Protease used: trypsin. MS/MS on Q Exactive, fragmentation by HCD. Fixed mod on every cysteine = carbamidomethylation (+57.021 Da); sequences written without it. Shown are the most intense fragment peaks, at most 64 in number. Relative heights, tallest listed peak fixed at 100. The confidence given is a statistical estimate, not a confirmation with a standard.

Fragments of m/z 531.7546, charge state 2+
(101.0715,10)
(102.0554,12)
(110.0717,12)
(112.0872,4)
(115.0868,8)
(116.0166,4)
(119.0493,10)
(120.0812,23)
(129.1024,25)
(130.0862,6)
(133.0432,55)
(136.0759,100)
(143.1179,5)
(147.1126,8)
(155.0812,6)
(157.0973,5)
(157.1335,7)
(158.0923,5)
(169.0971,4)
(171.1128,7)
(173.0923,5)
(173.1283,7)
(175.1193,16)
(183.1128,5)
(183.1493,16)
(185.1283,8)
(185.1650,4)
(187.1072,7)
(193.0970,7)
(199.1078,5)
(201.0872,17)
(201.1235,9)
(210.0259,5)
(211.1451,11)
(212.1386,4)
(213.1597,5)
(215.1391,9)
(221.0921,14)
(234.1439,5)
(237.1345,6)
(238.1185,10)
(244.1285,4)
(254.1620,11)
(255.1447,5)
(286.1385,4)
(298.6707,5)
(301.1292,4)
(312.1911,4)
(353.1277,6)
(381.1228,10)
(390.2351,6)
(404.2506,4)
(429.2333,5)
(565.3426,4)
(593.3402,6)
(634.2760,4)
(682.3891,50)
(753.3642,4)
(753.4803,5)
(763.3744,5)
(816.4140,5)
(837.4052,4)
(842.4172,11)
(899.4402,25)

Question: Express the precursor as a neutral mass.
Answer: 1061.495 Da [(m/z − 1.00728) × 2].

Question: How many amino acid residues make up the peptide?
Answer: The peptide has 9 residues.

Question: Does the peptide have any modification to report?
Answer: None.

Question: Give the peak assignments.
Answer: imm(Y) 136.0759 | imm(C(cam)) 133.0432 | y6 682.3891 | y8 899.4402 | y2-H2O 201.0872 | b2 221.0921 | imm(E) 102.0554 | y7 842.4172 | b3 381.1228 | a2 193.0970 | internal-PRPLE 593.3402 | a3 353.1277 | y4 429.2333 | imm(R-NH3) 112.0872 | b5 634.2760

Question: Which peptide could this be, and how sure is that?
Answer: {"YGCPRPLEA": "95%"}

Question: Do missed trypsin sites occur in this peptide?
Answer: No missed cleavages.

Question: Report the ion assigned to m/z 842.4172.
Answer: You are looking at y7 at m/z 842.4172, which corresponds to the last 7 residues (CPRPLEA), charge 1+.